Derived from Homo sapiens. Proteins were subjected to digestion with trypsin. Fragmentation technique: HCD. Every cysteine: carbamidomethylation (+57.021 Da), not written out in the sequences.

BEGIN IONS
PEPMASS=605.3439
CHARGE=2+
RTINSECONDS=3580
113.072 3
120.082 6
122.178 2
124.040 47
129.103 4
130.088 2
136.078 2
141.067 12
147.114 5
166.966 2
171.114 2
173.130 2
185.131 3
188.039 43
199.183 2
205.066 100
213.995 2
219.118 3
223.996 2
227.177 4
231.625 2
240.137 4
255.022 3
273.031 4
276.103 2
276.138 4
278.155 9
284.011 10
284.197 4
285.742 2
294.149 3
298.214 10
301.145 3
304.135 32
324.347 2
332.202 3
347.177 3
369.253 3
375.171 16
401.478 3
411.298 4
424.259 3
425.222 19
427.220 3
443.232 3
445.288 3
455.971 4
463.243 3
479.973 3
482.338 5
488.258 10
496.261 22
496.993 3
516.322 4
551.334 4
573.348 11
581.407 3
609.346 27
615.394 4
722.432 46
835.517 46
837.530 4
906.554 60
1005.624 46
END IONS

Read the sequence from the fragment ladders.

The precursor has m/z 605.3439 and charge 2+, which gives a neutral mass of 1208.673 Da.

The y ladder begins at 19.018 (water plus a proton) and is read from the C-terminus:
y1 147.114: +128.096 = K
y2 278.155: +131.041 = M
y3 425.222: +147.067 = F
y4 496.261: +71.039 = A
y5 609.346: +113.085 = L/I
y6 722.432: +113.086 = L/I
y7 835.517: +113.085 = L/I
y8 906.554: +71.037 = A
y9 1005.624: +99.070 = V
Last y -> MH+ (whole peptide): 204.06 = a mass that would fit G + M(+15.99)

b fragments, read from the N-terminus, starting with one proton (1.007):
b2 205.066: +204.059 = a mass that would fit G + M(+15.99)
b3 304.135: +99.069 = V
b4 375.171: +71.036 = A
b5 488.258: +113.087 = L/I

Result: <gap 204.059>VALLLAFMK, incomplete where a mass is shown. L = Leu or Ile.

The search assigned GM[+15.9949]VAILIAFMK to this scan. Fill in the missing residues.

204.059 = GM[+15.9949] (calculated 204.057)
Whole peptide: calculated 1208.666 Da, measured 1208.673.

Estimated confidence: very high
Fragment matches:
120.082,imm(F)
129.103,y(1)-H2O
130.088,y(1)-NH3
141.067,b(2)-CH4SO
147.114,y(1)
171.114,internal VA
185.131,internal AI
199.183,internal IL-CO
205.066,b(2)
227.177,internal IL
240.137,b(3)-CH4SO
276.138,a(3)
278.155,y(2)
284.197,internal VAI
298.214,internal AIL
304.135,b(3)
332.202,internal IAF
347.177,a(4)
375.171,b(4)
411.298,internal AILI
424.259,b(5)-CH4SO
425.222,y(3)
463.243,internal IAFM
488.258,b(5)
496.261,y(4)
573.348,parent-CH4SO++
609.346,y(5)
722.432,y(6)
835.517,y(7)
906.554,y(8)
1005.624,y(9)